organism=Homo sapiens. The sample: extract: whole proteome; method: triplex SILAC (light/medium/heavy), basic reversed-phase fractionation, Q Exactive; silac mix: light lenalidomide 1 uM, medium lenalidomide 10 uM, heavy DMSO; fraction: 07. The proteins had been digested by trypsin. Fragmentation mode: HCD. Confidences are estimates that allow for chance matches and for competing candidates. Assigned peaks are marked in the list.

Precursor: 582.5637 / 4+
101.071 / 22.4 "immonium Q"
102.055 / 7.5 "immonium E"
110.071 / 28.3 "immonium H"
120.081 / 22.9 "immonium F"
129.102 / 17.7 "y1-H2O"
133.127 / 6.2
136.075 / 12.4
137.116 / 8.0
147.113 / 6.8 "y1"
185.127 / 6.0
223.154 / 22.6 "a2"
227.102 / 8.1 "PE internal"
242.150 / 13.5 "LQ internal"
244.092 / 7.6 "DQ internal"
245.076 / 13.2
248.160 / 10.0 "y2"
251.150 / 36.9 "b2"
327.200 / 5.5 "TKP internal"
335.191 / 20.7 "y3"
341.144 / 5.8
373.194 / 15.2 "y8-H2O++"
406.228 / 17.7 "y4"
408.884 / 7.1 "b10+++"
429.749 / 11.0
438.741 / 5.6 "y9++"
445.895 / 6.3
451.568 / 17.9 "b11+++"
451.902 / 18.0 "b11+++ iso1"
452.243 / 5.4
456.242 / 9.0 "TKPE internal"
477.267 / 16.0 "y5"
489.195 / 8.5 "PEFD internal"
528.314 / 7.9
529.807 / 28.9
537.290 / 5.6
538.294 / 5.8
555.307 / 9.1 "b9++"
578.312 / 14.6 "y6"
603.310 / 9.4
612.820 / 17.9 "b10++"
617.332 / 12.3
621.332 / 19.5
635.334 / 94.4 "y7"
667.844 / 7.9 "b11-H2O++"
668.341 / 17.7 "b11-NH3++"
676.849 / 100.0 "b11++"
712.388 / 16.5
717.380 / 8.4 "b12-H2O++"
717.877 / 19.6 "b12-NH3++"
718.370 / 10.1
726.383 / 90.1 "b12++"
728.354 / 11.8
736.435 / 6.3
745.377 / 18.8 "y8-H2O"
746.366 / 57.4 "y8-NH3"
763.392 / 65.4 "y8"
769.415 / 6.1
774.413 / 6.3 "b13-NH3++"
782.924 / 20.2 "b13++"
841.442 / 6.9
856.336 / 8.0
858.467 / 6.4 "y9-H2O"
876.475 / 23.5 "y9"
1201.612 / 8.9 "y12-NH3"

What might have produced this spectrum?
HLKQTKPEFDQVLQGTAASTK, probability 99%

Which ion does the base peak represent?
m/z: 676.849 | Ion: b11++ | Description: the first 11 residues (HLKQTKPEFDQ), charge 2+

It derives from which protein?
Exocyst complex component 7 (EXOC7, Q9UPT5), residues 438 to 458.

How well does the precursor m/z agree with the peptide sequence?
Since the calculated m/z is 582.5643, the error works out to -1.0 ppm.